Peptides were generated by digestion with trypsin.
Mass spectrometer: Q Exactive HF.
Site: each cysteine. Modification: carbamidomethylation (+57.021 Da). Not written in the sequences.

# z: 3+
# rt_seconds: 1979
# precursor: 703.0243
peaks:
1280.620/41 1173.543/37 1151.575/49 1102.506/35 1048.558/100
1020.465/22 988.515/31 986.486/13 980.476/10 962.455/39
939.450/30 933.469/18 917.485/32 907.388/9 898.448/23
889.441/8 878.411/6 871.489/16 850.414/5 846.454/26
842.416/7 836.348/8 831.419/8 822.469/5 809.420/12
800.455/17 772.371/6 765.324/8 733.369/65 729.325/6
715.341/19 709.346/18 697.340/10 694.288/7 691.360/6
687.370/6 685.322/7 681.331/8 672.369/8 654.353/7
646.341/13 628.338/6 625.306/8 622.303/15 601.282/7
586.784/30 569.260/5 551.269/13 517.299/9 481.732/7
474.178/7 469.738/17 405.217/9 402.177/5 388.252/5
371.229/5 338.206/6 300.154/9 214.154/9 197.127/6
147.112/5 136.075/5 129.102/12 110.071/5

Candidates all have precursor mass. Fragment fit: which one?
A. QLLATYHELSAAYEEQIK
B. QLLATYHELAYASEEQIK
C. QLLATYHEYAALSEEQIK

The answer is C. Matched b and y ion counts: 9 for A, 9 for B and 12 for C.

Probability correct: 99%
Peak annotations: y6 = 733.369, y10 = 1151.575, y11 = 1280.620, b10-NH3 = 1173.543, b9-NH3 = 1102.506, y8 = 917.485, y9 = 988.515, b8-NH3 = 939.450, b10-H2O²⁺ = 586.784, y7 = 846.454, y12²⁺ = 709.346, y16²⁺ = 933.469, b8-H2O²⁺ = 469.738, b11-H2O²⁺ = 622.303, b9-H2O²⁺ = 551.269, y5 = 646.341, y1-H2O = 129.102, b7-H2O = 809.420, prec-NH3³⁺ = 697.340, y4 = 517.299, a2 = 214.154, b7-H2O²⁺ = 405.217, b6-H2O = 672.369, internal SEEQ = 474.178, b3-NH3 = 338.206, y5-H2O = 628.338, internal TYH = 402.177, y3-NH3 = 371.229, immonium H = 110.071, y3 = 388.252, y1 = 147.112, immonium Y = 136.075